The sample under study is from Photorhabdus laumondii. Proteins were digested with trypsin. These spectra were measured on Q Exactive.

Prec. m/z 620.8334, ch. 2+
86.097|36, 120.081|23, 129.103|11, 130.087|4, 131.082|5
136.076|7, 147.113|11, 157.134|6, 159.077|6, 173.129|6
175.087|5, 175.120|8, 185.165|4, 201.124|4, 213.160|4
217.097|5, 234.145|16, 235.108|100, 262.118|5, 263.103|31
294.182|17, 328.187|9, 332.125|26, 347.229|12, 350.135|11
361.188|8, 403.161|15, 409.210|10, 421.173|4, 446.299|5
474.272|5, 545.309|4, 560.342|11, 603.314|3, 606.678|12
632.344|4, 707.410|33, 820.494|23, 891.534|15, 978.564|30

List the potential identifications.
1. DFSALFNVLSK (0.99)

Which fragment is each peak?
y1 at 147.113 | y2 at 234.145 | y3 at 347.229 | y4 at 446.299 | y5 at 560.342 | y6 at 707.410 | y7 at 820.494 | y8 at 891.534 | y9 at 978.564 | b2 at 263.103 | b3 at 350.135 | b4 at 421.173 | y1-H2O at 129.103 | y1-NH3 at 130.087 | b3-H2O at 332.125 | b4-H2O at 403.161 | a2 at 235.108 | internal SA-CO at 131.082 | internal SA at 159.077 | internal LS-CO at 173.129 | internal VL-CO at 185.165 | internal LS at 201.124 | internal VL at 213.160 | internal FN at 262.118 | internal FNV at 361.188 | internal LFNV at 474.272 | imm. L/I at 86.097 | imm. F at 120.081

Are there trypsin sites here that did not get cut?
No site was missed.

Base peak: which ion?
The identity of the m/z 235.108 peak is a2: the first 2 residues (DF), charge 1+, minus CO.

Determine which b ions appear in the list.
b2, b3 and b4.